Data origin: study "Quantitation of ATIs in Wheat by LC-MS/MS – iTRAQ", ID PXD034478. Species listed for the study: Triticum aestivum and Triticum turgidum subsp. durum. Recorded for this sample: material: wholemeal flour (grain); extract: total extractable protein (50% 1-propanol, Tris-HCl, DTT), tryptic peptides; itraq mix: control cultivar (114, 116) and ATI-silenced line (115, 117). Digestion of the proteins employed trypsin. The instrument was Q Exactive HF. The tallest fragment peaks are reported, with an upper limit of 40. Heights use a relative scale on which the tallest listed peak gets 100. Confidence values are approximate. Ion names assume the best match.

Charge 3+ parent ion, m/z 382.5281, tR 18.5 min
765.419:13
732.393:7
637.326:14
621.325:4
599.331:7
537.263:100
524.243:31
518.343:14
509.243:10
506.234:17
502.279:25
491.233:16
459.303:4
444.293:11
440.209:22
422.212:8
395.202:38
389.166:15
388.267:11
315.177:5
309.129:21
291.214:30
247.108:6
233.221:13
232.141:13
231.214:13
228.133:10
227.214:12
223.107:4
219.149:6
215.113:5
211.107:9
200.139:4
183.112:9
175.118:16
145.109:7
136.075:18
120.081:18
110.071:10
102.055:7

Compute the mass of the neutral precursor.
That works out to 1144.562 Da: (m/z − 1.00728) × 3.

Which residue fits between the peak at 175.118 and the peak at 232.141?
The gap equals 57.023 and corresponds to glycine (G), which has a residue mass of 57.021.

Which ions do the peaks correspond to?
ion	m/z
y1 +R	175.118
y2 +G	232.141
y3 +Y	395.202
y4 +E	524.243
y5 +L	637.326
b3 +GHN	309.129
b4 +L	422.212
b5 +S	509.243
y2-NH3	215.113
y4-H2O	506.234
b5-H2O	491.233
imm E	102.055
imm H	110.071
imm Y	136.075

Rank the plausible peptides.
GHNLSLEYGR
How sure: very high, 99%

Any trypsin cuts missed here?
There are none.

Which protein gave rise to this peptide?
Gamma-interferon-inducible lysosomal thiol reductase (TRITD_4Av1G054470, A0A9R0S929, Triticum turgidum), residues 156 to 165; it is shared, with other genes numbering 6.

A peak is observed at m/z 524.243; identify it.
At m/z 524.243: y4, corresponding to the last 4 residues (EYGR), charge 1+.